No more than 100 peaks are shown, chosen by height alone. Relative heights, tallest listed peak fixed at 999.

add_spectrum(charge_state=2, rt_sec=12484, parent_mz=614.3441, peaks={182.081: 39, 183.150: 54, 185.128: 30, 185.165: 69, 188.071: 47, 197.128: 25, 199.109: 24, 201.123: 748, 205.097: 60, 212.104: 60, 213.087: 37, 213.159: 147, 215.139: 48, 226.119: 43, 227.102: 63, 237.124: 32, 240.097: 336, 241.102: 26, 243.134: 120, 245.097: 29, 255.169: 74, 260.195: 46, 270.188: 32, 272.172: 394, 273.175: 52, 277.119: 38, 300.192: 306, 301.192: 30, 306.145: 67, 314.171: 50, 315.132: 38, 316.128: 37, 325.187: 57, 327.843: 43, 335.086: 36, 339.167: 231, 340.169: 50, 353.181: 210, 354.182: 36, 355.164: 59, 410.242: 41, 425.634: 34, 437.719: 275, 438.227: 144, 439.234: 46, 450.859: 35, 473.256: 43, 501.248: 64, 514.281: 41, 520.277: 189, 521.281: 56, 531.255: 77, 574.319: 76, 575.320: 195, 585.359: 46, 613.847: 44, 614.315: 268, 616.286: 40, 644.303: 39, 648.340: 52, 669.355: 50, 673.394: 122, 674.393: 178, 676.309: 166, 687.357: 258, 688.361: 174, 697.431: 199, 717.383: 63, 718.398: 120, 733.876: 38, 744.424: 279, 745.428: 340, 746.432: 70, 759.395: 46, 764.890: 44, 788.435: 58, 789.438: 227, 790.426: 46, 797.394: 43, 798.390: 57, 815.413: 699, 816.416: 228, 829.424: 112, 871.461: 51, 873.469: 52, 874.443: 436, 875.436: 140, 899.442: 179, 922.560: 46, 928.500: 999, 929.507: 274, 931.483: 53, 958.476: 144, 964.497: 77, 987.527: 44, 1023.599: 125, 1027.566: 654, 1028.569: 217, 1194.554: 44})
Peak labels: 205.097 = y1 | 306.145 = y2 | 531.255 = y4 | 687.357 = y5 | 815.413 = y6 | 928.500 = y7 | 1027.566 = y8 | 514.281 = y8++ | 201.123 = b2 | 300.192 = b3 | 697.431 = b6 | 1023.599 = b9 | 798.390 = y6-NH3 | 301.192 = b3 isotope | 688.361 = y5 isotope | 816.416 = y6 isotope | 929.507 = y7 isotope | 1028.569 = y8 isotope
Match: SLVLQRPQTW
Reliability: 0.99
Other possibilities: none in contention
Modified residues: none
Monoisotopic mass: 1226.6772 Da
Precursor error: -2.9 ppm
Intensity explained: 40%
Protein: Ubiquitin-like modifier-activating enzyme 1 (UBA1, P22314)
Residues: 694-703
Organism: Homo sapiens
Measured neutral mass: 1226.674 Da
Order not fixed by the main ion series: S1-L2, P7-Q8

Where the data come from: Source species: Homo sapiens. Sample conditions: material: cell lysate tryptic digest; method: 1D RP UHPLC-MS/MS, 600 min gradient. Note that fragmentation was by HCD.